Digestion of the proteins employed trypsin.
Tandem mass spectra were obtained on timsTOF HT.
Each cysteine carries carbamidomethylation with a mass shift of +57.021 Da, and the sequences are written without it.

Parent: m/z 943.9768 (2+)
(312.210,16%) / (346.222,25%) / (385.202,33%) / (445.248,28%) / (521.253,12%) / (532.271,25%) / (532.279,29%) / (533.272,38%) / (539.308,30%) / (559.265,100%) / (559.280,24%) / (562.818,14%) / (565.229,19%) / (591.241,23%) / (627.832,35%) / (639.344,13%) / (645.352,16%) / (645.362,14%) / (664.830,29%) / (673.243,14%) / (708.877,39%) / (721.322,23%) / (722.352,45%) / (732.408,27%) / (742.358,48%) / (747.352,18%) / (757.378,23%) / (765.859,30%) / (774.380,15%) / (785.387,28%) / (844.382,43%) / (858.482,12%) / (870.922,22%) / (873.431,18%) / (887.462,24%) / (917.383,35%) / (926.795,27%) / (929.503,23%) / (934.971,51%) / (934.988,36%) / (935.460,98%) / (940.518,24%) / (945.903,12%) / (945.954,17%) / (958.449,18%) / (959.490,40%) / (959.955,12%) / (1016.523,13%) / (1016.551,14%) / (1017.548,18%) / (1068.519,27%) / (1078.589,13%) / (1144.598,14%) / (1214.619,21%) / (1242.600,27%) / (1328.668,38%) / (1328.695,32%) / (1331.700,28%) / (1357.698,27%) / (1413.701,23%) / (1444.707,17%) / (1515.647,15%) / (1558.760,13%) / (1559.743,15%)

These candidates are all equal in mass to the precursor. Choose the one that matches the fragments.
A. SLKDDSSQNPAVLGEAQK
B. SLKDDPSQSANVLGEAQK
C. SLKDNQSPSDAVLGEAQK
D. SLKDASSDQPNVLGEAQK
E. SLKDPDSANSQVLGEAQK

Answer: B
Per candidate, the matched b and y ions number 8 for A, 13 for B, 6 for C, 7 for D and 7 for E.

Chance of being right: 0.99
Marked peaks:
- 532.271: y5
- 645.352: y6
- 858.482: y8
- 929.503: y9
- 1016.551: y10
- 1144.598: y11
- 1328.668: y13
- 722.352: y14^2+
- 1558.760: y15
- 559.265: b5
- 958.449: b9
- 1242.600: b12
- 870.922: b17^2+
- 1214.619: y12-NH3
- 934.971: precursor-H2O^2+
- 935.460: precursor-NH3^2+